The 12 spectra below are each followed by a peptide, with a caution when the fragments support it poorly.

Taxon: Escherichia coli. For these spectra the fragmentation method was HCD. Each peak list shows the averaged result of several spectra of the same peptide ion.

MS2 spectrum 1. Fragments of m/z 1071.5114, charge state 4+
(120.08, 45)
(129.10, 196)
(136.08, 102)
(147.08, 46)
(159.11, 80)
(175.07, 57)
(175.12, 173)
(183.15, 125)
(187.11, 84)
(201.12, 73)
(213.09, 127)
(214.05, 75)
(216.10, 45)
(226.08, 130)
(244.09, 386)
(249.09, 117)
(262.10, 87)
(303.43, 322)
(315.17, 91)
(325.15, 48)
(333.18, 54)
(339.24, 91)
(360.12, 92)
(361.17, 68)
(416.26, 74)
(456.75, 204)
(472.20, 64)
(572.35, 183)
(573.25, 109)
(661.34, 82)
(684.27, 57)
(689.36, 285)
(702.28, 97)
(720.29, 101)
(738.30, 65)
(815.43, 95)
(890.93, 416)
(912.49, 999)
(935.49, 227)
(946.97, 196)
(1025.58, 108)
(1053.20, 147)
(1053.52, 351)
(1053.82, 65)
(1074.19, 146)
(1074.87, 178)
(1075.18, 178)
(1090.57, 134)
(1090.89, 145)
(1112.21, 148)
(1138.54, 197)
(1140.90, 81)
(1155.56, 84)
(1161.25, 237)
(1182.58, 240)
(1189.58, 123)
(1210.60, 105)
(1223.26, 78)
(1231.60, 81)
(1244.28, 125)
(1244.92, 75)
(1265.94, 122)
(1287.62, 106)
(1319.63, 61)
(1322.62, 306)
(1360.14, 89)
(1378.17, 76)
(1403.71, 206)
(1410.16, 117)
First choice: SSSVETM[Oxidation]PDLPLKVM[Oxidation]M[Oxidation]NVGNPDRAFDFAC[Carbamidomethyl]LPNEGVGLAR (90%)
Elemental formula: C182H292N50O61S4
Share of listed intensity explained: 41%
From protein: Phosphoenolpyruvate synthase (ppsA, P23538)
Organism: Escherichia coli
Annotated peaks:
120.08 → Imm-F
147.08 → a(2)
175.07 → b(2)
175.12 → y(1)
244.09 → b(3)-H2O
262.10 → b(3)
333.18 → a(4)
339.24 → internal-PLK
360.12 → internal-M[Oxidation]PD
361.17 → b(4)
416.26 → y(4)
456.75 → y(9)²⁺
472.20 → b(5)-H2O
572.35 → y(6)
573.25 → b(6)-H2O
720.29 → b(7)-H2O
738.30 → b(7)
815.43 → y(8)
912.49 → y(9)
946.97 → y(17)²⁺
1025.58 → y(10)
1074.19 → y(29)³⁺
1138.54 → b(21)²⁺
1182.58 → y(32)³⁺
1231.60 → y(33)³⁺
1403.71 → y(13)

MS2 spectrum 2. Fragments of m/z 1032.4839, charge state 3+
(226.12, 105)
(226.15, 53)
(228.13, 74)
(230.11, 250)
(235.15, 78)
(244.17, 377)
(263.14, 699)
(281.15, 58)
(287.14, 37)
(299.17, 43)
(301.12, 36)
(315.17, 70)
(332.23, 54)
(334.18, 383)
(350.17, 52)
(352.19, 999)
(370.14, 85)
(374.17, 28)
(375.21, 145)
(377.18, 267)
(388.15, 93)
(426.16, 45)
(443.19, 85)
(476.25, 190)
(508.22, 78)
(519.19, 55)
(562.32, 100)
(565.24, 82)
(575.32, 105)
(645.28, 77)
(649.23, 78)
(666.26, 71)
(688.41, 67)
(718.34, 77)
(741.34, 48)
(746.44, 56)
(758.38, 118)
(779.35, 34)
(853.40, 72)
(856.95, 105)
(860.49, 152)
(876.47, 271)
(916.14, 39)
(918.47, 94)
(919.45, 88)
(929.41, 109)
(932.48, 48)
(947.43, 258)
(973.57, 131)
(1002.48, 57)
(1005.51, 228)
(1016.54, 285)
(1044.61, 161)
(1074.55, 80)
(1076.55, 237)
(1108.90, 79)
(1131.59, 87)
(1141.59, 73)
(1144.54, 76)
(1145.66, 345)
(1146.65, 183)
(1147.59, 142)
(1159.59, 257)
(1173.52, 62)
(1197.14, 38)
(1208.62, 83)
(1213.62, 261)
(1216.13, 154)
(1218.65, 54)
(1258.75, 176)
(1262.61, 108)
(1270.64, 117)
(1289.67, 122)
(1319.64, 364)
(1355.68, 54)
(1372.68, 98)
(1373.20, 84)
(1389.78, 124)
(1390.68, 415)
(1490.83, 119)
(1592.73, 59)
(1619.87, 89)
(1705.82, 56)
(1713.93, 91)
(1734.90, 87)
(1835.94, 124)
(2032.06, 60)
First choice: TQFMGPEGVGN[Deamidated]ASLSN[Deamidated]IAGDAAEGMLVTMPK (99%)
Elemental formula: C131H211N33O47S3
Share of listed intensity explained: 30%
From protein: Leucine-specific-binding protein (livK, P04816)
Organism: Escherichia coli
Annotated peaks:
226.15 → y(2)-H2O
230.11 → b(2)
244.17 → y(2)
375.21 → y(3)
377.18 → b(3)
476.25 → y(4)
508.22 → b(4)
565.24 → b(5)
575.32 → y(5)
688.41 → y(6)
853.40 → y(17)²⁺
876.47 → y(8)
929.41 → b(9)-H2O
947.43 → b(9)
1005.51 → y(9)
1076.55 → y(10)
1144.54 → y(24)-NH3²⁺
1147.59 → y(11)
1262.61 → y(12)
1319.64 → y(13)
1372.68 → y(14)-H2O

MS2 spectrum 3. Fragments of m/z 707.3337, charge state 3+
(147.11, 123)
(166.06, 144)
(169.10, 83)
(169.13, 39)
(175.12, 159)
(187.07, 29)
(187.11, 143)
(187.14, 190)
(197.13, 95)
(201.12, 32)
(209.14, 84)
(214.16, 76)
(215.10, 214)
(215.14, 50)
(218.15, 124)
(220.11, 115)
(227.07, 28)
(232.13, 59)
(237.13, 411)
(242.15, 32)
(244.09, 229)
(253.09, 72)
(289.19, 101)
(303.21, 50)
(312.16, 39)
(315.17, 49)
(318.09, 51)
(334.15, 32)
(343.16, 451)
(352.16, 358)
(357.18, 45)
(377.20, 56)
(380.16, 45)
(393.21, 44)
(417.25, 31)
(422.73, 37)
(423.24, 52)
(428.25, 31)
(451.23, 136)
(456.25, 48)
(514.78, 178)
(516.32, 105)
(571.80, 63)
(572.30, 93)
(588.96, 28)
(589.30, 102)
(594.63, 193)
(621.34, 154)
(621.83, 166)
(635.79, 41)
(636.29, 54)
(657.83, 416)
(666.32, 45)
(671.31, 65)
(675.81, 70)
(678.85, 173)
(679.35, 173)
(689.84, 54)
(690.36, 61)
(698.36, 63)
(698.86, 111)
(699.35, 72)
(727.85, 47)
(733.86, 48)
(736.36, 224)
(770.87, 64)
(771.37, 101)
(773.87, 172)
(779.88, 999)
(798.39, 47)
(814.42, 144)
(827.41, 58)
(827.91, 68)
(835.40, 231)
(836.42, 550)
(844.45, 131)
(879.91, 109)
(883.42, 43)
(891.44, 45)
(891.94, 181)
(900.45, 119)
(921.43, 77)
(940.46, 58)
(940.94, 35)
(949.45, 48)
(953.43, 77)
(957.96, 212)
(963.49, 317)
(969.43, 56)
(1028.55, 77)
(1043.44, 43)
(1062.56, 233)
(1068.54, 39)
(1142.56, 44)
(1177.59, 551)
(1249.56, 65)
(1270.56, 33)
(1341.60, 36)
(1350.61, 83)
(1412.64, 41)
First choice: TLM[Oxidation]YEFNHSHPSEVEKR (90%)
Elemental formula: C92H138N26O30S
Share of listed intensity explained: 12%
From protein: Galactoside O-acetyltransferase (lacA, P07464)
Organism: Escherichia coli
Annotated peaks:
175.12 → y(1)
187.14 → a(2)
197.13 → b(2)-H2O
215.14 → b(2)
303.21 → y(2)
422.73 → y(7)²⁺
733.86 → y(12)²⁺
798.39 → y(13)²⁺
844.45 → y(7)
879.91 → y(14)²⁺
921.43 → y(15)-CH4SO²⁺
953.43 → y(15)²⁺
963.49 → y(8)-H2O
1068.54 → y(9)

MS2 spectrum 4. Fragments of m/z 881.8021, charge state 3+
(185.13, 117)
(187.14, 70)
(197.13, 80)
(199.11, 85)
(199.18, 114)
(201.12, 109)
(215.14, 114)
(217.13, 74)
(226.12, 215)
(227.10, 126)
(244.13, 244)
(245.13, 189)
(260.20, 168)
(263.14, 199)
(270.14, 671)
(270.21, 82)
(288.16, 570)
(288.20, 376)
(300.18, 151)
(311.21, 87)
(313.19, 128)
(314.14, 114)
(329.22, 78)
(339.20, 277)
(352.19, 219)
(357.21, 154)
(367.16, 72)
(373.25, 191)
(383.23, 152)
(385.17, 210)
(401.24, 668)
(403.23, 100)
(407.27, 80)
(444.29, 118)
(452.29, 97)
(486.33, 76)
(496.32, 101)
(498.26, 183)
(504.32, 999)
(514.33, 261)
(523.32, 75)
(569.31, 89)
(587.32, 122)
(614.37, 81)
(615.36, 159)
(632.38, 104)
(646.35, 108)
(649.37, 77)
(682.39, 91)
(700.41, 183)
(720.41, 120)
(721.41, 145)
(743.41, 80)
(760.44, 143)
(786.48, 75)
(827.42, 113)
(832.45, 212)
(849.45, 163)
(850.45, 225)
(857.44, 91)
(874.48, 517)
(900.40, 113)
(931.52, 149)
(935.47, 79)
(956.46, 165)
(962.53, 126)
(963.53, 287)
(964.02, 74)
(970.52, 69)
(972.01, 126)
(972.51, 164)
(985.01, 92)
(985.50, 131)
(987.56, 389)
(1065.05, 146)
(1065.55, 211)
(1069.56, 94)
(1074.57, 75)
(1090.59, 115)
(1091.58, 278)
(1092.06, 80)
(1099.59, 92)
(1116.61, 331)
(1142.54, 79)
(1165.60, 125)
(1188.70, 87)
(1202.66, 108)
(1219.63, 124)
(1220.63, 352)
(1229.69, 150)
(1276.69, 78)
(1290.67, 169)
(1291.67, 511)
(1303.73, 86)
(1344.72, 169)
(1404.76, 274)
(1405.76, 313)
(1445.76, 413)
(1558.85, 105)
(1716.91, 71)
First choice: SSLIIWPESAITDLEIN[Deamidated]QQPFLK (90%)
Elemental formula: C122H191N27O38
Share of listed intensity explained: 33%
From protein: Apolipoprotein N-acyltransferase (lnt, P23930)
Organism: Escherichia coli
Annotated peaks:
260.20 → y(2)
270.14 → b(3)-H2O
288.16 → b(3)
314.14 → internal-PES
373.25 → a(4)
383.23 → b(4)-H2O
385.17 → internal-PESA
401.24 → b(4)
407.27 → y(3)
486.33 → a(5)
496.32 → b(5)-H2O
498.26 → internal-PESAI
504.32 → y(4)
514.33 → b(5)
615.36 → y(5)-NH3
632.38 → y(5)
682.39 → b(6)-H2O
700.41 → b(6)
743.41 → y(6)-NH3
760.44 → y(6)
850.45 → y(15)-H2O²⁺
972.51 → y(17)²⁺
1065.55 → y(18)²⁺
1099.59 → y(9)-H2O

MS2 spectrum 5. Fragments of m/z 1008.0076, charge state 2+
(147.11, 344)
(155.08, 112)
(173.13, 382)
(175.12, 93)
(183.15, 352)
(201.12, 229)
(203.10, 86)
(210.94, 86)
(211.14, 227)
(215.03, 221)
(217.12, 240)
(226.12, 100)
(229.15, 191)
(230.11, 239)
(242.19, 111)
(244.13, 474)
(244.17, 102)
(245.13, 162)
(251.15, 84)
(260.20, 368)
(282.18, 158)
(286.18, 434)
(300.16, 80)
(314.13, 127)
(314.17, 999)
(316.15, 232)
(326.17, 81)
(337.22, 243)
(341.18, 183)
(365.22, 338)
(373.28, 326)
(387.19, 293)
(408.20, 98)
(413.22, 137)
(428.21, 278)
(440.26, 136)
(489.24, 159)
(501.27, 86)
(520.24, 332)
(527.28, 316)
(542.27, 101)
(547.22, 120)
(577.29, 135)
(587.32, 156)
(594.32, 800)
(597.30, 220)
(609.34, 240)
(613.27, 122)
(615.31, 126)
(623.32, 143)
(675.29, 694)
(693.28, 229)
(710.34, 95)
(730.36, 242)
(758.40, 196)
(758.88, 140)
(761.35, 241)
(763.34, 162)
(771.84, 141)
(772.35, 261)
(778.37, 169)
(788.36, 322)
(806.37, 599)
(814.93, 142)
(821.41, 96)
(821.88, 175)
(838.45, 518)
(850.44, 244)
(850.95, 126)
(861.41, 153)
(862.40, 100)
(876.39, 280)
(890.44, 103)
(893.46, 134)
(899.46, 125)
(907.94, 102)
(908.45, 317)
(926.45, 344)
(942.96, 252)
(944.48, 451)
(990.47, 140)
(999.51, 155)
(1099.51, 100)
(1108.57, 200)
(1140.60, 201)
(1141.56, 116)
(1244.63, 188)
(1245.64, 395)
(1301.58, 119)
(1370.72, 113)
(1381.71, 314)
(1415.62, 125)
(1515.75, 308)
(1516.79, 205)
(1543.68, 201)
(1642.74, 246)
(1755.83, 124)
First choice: TVDALGN[Deamidated]VHYDDNQVILK (95%)
Elemental formula: C88H139N23O31
Share of listed intensity explained: 29%
From protein: LPS-assembly protein LptD (lptD, P31554)
Organism: Escherichia coli
Annotated peaks:
147.11 → y(1)
173.13 → a(2)
201.12 → b(2)
242.19 → y(2)-H2O
260.20 → y(2)
300.16 → internal-DAL
316.15 → b(3)
373.28 → y(3)
387.19 → b(4)
758.40 → y(13)²⁺
758.88 → y(13)²⁺ iso1
763.34 → b(14)-H2O²⁺
772.35 → b(14)²⁺
814.93 → y(14)²⁺
821.88 → b(15)²⁺
850.44 → y(15)²⁺
850.95 → y(15)²⁺ iso1
890.44 → b(9)-H2O
899.46 → y(16)-NH3²⁺
907.94 → y(16)²⁺
908.45 → b(9)
926.45 → b(17)-NH3²⁺
999.51 → parent-NH3²⁺
1244.63 → y(10)
1301.58 → b(12)
1415.62 → b(13)
1515.75 → y(13)
1543.68 → b(14)
1642.74 → b(15)
1755.83 → b(16)

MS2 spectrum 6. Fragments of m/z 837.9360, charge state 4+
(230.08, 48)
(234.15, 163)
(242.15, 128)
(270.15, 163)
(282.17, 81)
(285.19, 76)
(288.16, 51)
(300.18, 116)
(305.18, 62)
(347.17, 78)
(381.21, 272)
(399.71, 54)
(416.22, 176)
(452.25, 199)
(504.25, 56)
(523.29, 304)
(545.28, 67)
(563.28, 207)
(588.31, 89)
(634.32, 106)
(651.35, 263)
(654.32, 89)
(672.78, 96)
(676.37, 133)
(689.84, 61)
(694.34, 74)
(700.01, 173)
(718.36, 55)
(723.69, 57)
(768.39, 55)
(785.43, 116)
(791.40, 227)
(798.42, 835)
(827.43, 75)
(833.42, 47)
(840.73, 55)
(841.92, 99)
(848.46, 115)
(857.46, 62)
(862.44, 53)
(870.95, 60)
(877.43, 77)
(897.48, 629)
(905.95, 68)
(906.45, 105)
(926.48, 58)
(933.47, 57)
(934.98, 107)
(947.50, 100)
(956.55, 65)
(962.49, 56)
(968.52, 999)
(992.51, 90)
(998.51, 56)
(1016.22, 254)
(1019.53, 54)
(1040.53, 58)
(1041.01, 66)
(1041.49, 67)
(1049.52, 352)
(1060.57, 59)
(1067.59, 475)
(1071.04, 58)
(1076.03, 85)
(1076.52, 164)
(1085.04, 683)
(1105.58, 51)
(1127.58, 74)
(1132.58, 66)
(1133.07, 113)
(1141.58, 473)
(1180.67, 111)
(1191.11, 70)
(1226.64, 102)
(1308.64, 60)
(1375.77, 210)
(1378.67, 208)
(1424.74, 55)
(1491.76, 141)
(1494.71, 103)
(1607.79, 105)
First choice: SSLQFIDPKGHTLTQSQNDALVAVFQAAFSK (99%)
Elemental formula: C150H234N40O47
Share of listed intensity explained: 68%
From protein: Outer membrane protein assembly factor BamC (bamC, P0A903)
Organism: Escherichia coli
Annotated peaks:
230.08 → internal-ND
234.15 → y(2)
242.15 → internal-LQ
270.15 → b(3)-H2O
288.16 → b(3)
347.17 → internal-FQA
381.21 → y(3)
399.71 → y(7)²⁺
416.22 → b(4)
452.25 → y(4)
504.25 → internal-QFID
523.29 → y(5)
545.28 → b(5)-H2O
563.28 → b(5)
634.32 → y(6)-NH3
651.35 → y(6)
676.37 → b(6)
700.01 → b(19)³⁺
723.69 → b(20)³⁺
791.40 → b(7)
798.42 → y(7)
827.43 → b(15)²⁺
862.44 → b(16)-NH3²⁺
870.95 → b(16)²⁺
897.48 → y(8)
934.98 → b(17)²⁺
968.52 → y(9)
1049.52 → b(19)²⁺
1067.59 → y(10)
1076.03 → b(20)-H2O²⁺
1076.52 → b(20)-NH3²⁺
1085.04 → b(20)²⁺
1132.58 → b(21)-H2O²⁺
1133.07 → b(21)-NH3²⁺
1141.58 → b(21)²⁺
1180.67 → y(11)
1191.11 → b(22)²⁺

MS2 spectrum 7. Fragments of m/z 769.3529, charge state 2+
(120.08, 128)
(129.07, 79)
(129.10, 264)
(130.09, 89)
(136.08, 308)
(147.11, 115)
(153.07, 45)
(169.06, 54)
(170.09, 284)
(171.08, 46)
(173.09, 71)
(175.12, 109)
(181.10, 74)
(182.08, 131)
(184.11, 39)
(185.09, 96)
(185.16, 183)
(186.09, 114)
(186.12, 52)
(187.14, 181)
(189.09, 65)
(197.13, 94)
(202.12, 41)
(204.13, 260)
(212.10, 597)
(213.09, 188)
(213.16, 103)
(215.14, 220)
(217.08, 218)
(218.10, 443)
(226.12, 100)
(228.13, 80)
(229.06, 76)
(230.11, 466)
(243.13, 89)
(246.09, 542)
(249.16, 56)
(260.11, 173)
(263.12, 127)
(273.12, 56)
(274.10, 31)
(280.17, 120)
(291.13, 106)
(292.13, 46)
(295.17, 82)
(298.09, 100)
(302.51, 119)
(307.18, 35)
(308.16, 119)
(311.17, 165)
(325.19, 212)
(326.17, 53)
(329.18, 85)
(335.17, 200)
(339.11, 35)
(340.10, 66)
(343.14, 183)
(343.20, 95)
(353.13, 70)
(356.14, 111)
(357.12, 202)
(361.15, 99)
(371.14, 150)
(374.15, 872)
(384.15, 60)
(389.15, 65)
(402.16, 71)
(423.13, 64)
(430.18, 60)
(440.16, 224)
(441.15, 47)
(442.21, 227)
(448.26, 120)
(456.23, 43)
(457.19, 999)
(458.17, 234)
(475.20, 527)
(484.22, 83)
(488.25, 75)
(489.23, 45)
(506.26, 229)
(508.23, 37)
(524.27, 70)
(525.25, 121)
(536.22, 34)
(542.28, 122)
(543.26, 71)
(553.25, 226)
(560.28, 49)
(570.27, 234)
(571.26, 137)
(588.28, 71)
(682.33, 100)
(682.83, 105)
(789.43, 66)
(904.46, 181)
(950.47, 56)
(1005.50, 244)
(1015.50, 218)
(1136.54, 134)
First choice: TDGQMTN[Deamidated]NNLLMGK (80%); TDGQMTNN[Deamidated]NLLMGK (5%)
From protein: Iron-sulfur cluster assembly protein SufD (sufD, P77689)
Organism: Escherichia coli
Annotated peaks, taking the likeliest candidate:
129.10 → y(1)-H2O
130.09 → y(1)-NH3
147.11 → y(1)
186.12 → y(2)-H2O
189.09 → a(2)
204.13 → y(2)
217.08 → b(2)
274.10 → b(3)
335.17 → y(3)
384.15 → b(4)-H2O
402.16 → b(4)
448.26 → y(4)
789.43 → y(7)
904.46 → y(8)
1005.50 → y(9)
1136.54 → y(10)

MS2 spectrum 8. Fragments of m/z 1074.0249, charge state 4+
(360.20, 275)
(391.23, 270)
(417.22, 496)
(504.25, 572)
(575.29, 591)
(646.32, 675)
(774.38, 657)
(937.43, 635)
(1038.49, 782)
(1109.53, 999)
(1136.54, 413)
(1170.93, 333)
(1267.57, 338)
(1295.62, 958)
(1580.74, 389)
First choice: TFVGGNC[Carbamidomethyl]TVSLMLMSLGGLFANDLVDWVSVATYQAASGGGAR (90%)
Elemental formula: C188H294N50O59S3
Share of listed intensity explained: 93%
From protein: Aspartate-semialdehyde dehydrogenase (asd, P0A9Q9)
Organism: Escherichia coli
Annotated peaks:
360.20 → y(4)
417.22 → y(5)
504.25 → y(6)
575.29 → y(7)
646.32 → y(8)
774.38 → y(9)
937.43 → y(10)
1038.49 → y(11)
1109.53 → y(12)
1136.54 → b(11)
1267.57 → b(12)
1295.62 → y(14)
1580.74 → y(16)

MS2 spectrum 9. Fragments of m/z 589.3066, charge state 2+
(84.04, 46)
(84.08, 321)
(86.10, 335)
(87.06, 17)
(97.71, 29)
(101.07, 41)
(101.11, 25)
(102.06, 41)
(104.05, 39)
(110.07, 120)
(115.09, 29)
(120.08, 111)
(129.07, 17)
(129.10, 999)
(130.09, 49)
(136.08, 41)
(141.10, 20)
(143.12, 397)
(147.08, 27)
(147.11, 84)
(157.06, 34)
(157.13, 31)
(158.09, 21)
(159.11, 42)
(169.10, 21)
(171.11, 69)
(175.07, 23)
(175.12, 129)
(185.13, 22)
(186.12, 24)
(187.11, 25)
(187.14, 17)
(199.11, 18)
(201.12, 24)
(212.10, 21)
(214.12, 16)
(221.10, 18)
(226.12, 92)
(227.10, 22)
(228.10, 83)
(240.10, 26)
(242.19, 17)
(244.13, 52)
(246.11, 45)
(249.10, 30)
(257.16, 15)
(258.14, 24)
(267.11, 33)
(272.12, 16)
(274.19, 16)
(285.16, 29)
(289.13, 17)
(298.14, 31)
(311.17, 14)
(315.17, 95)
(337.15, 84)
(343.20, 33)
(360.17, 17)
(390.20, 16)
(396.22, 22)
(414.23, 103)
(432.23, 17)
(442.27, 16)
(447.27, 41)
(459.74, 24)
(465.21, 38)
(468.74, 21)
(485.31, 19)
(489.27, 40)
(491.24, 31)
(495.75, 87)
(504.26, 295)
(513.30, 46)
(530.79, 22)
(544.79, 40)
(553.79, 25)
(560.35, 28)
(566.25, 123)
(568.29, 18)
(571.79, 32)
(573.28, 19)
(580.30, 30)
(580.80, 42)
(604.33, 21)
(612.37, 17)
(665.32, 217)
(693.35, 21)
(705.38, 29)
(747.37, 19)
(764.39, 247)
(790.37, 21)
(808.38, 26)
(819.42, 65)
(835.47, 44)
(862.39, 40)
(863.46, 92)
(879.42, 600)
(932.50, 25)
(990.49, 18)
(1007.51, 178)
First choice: SSALNTLTN[Deamidated]QK (90%)
Elemental formula: C48H84N14O20
Share of listed intensity explained: 35%
From protein: Probable GTP-binding protein EngB (engB, P0A6P7)
Organism: Escherichia coli
Annotated peaks:
84.04 → Imm-Q-NH3
84.08 → Imm-K-NH3
86.10 → Imm-L/I
87.06 → Imm-N
101.07 → Imm-Q
101.11 → Imm-K
129.10 → y(1)-H2O
130.09 → y(1)-NH3
147.08 → a(2)
147.11 → y(1)
157.06 → b(2)-H2O
175.07 → b(2)
228.10 → b(3)-H2O
246.11 → b(3)
257.16 → y(2)-H2O
258.14 → y(2)-NH3
390.20 → y(3)
491.24 → y(4)
580.30 → parent-H2O²⁺
580.80 → parent-H2O²⁺ iso1
604.33 → y(5)
705.38 → y(6)
819.42 → y(7)
932.50 → y(8)

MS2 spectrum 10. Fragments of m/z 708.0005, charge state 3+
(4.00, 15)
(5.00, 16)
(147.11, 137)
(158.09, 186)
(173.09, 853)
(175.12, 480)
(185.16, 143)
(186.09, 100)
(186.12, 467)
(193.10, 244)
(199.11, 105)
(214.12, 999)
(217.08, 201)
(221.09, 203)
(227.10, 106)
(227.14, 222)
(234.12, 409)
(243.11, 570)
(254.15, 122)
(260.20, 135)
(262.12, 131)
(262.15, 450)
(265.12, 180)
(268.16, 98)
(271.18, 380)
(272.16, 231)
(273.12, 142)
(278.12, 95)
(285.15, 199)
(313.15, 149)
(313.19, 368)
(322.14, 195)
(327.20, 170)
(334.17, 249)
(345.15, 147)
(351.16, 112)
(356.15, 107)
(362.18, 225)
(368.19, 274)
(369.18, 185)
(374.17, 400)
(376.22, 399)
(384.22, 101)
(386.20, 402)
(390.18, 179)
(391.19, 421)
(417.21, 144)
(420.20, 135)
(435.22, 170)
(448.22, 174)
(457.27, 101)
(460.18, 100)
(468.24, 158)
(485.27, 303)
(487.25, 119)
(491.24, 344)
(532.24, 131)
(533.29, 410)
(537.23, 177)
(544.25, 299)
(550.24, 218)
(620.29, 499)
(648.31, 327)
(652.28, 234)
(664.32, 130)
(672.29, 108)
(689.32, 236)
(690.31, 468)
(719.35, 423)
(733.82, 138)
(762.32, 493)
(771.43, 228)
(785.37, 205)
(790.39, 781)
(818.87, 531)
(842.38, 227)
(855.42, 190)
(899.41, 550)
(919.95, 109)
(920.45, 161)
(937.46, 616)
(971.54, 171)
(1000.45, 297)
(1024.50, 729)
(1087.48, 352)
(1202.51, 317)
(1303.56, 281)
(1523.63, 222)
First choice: TAVN[Deamidated]VIGYTDSTGGHDLNMR (99%)
Elemental formula: C88H140N26O33S
Share of listed intensity explained: 34%
From protein: Probable lipoprotein YiaD (yiaD, P37665)
Organism: Escherichia coli
Annotated peaks:
158.09 → y(1)-NH3
173.09 → b(2)
175.12 → y(1)
254.15 → b(3)-H2O
272.16 → b(3)
322.14 → internal-GYT
334.17 → internal-IGY
369.18 → b(4)-H2O
420.20 → y(3)
435.22 → internal-IGYT
468.24 → b(5)-H2O
533.29 → y(4)
544.25 → y(10)²⁺
648.31 → y(5)
652.28 → y(12)²⁺
733.82 → y(13)²⁺
762.32 → y(14)²⁺
785.37 → y(6)
818.87 → y(15)²⁺
842.38 → y(7)
899.41 → y(8)
920.45 → b(9)
1000.45 → y(9)
1087.48 → y(10)
1202.51 → y(11)
1303.56 → y(12)
1523.63 → y(14)

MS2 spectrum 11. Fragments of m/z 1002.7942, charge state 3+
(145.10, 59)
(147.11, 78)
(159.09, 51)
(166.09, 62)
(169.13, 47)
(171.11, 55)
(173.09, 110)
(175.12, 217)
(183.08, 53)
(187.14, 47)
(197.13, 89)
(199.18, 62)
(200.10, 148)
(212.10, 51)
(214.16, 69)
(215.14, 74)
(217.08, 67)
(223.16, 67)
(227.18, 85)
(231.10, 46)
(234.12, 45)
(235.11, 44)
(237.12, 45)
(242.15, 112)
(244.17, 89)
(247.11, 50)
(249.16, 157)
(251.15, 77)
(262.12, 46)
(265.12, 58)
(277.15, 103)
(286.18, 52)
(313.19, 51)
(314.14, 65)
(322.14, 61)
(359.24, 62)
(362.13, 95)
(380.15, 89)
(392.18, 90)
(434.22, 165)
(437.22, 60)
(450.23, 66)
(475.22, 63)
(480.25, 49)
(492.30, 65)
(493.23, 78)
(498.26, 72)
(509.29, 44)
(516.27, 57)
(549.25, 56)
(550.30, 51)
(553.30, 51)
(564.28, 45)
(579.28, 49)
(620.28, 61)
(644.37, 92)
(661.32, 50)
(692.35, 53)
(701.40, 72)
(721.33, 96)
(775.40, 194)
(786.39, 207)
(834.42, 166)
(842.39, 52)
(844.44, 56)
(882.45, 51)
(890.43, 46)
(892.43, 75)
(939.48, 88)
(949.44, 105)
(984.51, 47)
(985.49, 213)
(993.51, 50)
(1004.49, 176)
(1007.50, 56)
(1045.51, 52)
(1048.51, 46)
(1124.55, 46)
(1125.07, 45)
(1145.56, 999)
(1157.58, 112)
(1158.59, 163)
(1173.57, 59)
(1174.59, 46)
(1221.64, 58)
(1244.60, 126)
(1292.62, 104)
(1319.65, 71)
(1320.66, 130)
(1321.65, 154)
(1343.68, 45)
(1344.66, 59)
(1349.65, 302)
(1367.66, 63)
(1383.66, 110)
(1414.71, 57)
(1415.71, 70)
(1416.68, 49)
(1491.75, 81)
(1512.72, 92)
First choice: TALTELYGMEN[Deamidated]PSSQPM[Oxidation]AELWMGAHPK (45%); TALTELYGMEN[Deamidated]PSSQPMAELWM[Oxidation]GAHPK (35%); TALTELYGM[Oxidation]EN[Deamidated]PSSQPMAELWMGAHPK (5%)
From protein: Mannose-6-phosphate isomerase (manA, P00946)
Organism: Escherichia coli
Annotated peaks, taking the likeliest candidate:
145.10 → a(2)
147.11 → y(1)
159.09 → Imm-W
173.09 → b(2)
244.17 → y(2)
286.18 → b(3)
498.26 → b(5)-H2O
509.29 → y(5)
516.27 → b(5)
939.48 → y(8)
949.44 → y(17)²⁺
1319.65 → y(12)-CH4SO
1383.66 → y(12)

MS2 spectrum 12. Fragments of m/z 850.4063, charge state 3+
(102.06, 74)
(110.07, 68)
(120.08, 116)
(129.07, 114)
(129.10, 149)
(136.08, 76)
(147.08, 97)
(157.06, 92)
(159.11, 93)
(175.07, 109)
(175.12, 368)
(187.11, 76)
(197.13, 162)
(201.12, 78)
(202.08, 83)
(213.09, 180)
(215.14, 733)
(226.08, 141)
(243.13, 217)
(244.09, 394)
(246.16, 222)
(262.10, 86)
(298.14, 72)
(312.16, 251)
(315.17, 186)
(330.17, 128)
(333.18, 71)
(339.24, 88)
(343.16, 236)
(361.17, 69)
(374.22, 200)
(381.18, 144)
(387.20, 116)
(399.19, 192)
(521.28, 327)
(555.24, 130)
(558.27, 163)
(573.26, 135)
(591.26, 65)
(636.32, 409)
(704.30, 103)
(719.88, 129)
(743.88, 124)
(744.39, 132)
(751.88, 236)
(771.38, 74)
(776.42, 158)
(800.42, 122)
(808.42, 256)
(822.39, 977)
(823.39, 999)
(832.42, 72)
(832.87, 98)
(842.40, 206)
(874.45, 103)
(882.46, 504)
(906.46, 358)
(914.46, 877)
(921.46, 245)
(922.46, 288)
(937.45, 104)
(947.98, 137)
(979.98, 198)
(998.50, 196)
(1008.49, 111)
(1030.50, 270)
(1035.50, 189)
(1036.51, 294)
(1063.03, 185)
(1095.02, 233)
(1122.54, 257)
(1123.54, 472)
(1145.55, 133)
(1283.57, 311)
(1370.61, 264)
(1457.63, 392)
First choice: SSSVETMPDLPLKVM[Oxidation]M[Oxidation]NVGNPDR (95%)
Elemental formula: C105H177N29O38S3
Share of listed intensity explained: 37%
From protein: Phosphoenolpyruvate synthase (ppsA, P23538)
Organism: Escherichia coli
Annotated peaks:
102.06 → Imm-E
147.08 → a(2)
157.06 → b(2)-H2O
175.07 → b(2)
175.12 → y(1)
244.09 → b(3)-H2O
262.10 → b(3)
312.16 → internal-VET-H2O
330.17 → internal-VET
333.18 → a(4)
339.24 → internal-PLK
343.16 → b(4)-H2O
361.17 → b(4)
387.20 → y(3)
558.27 → y(5)
573.26 → b(6)-H2O
591.26 → b(6)
704.30 → b(7)-H2O
719.88 → y(13)-CH4SO²⁺
751.88 → y(13)²⁺
771.38 → y(7)
776.42 → y(14)-CH4SO²⁺
808.42 → y(14)²⁺
882.46 → y(16)-CH4SO²⁺
914.46 → y(16)²⁺
947.98 → y(17)-CH4SO²⁺
979.98 → y(17)²⁺
998.50 → y(18)-CH4SO²⁺
1030.50 → y(18)²⁺
1063.03 → y(19)-CH4SO²⁺
1095.02 → y(19)²⁺